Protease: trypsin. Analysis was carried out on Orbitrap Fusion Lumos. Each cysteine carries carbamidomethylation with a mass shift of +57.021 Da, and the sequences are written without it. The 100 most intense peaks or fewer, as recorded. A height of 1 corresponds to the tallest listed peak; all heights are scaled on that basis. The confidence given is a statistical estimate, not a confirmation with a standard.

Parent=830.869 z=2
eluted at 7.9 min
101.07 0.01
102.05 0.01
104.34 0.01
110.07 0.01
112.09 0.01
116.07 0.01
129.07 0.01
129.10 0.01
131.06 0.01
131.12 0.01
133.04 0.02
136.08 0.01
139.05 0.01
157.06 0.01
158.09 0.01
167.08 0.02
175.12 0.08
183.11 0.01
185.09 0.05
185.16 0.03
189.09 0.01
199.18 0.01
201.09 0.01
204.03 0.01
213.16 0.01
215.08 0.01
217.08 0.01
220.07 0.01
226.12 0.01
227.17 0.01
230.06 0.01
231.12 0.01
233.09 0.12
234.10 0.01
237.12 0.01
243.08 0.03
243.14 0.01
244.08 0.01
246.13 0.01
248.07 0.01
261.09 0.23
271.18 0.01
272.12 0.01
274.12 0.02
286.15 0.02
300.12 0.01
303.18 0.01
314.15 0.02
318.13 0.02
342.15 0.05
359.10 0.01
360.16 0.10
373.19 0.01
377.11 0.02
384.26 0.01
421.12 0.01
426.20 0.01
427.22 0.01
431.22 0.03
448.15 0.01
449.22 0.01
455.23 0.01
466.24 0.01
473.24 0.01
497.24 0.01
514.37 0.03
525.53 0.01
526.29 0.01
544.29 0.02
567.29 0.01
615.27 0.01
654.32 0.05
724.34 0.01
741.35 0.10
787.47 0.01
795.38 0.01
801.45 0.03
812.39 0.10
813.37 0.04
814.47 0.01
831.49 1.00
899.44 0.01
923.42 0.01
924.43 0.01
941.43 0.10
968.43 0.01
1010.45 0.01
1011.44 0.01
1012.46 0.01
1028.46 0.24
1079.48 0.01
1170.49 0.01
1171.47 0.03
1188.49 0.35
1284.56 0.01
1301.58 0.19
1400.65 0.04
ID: EMVICSEASSTYQR (firm, 99%)
Mods: only the fixed ones
Chemical formula: C67H109N19O26S2
Explained intensity: 59%
Order not shown by the fragments: E1-M2
Matched peaks: imm. Q = 101.07 | a1 = 102.05 | imm. R-NH3 = 112.09 | imm. C(cam) = 133.04 | imm. Y = 136.08 | y1-NH3 = 158.09 | y1 = 175.12 | internal VI-CO = 185.16 | internal ST = 189.09 | internal EA = 201.09 | internal VI = 213.16 | internal SE = 217.08 | internal CS-CO = 220.07 | internal CS-H2O = 230.06 | internal MV = 231.12 | a2 = 233.09 | a2 13C = 234.10 | b2-H2O = 243.08 | b2-H2O 13C = 244.08 | internal IC-CO = 246.13 | internal CS = 248.07 | b2 = 261.09 | internal IC = 274.12 | y2-NH3 = 286.15 | y2 = 303.18 | b3-H2O = 342.15 | internal CSE-H2O = 359.10 | b3 = 360.16 | internal CSE = 377.11 | internal CSEA = 448.15 | y3-NH3 = 449.22 | b4-H2O = 455.23 | y3 = 466.24 | b4 = 473.24 | y4 = 567.29 | y5 = 654.32 | y6 = 741.35 | y7 = 812.39 | y8-H2O = 923.42 | y8 = 941.43 | y9-H2O = 1010.45 | y9-NH3 = 1011.44 | y9 = 1028.46 | y10-H2O = 1170.49 | y10-NH3 = 1171.47 | y10 = 1188.49 | y11 = 1301.58 | y12 = 1400.65